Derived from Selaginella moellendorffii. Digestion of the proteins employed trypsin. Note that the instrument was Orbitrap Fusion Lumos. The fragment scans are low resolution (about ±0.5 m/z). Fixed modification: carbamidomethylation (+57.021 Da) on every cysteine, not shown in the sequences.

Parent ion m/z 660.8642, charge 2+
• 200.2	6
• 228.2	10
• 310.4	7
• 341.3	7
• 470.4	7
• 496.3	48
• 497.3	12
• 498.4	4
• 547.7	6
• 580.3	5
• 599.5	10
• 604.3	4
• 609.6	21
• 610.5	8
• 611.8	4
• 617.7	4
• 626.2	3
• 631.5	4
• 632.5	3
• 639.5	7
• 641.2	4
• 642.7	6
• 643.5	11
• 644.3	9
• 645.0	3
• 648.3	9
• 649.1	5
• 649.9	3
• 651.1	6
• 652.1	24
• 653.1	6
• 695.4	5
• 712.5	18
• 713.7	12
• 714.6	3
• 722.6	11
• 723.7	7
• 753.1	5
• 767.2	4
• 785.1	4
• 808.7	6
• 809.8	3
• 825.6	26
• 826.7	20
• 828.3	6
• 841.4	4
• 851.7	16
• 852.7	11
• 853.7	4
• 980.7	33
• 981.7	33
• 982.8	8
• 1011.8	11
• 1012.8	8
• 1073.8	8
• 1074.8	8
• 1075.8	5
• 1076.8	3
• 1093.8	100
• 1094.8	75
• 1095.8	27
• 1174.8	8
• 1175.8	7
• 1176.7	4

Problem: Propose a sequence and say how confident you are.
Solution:
  NILEEIIWYK (confidence 99%)

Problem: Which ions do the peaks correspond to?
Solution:
228.2 → b2
310.4 → y2
341.3 → b3
470.4 → b4
496.3 → y3
497.3 → y3+i
599.5 → b5
609.6 → y4
610.5 → y4+i
652.1 → precursor-H2O^2
712.5 → b6
722.6 → y5
808.7 → b7-NH3
809.8 → b7-NH3+i
825.6 → b7
851.7 → y6
852.7 → y6+i
980.7 → y7
1011.8 → b8
1012.8 → b8+i
1093.8 → y8
1094.8 → y8+i
1174.8 → b9

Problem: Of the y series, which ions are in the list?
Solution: y2, y3, y4, y5, y6, y7 and y8.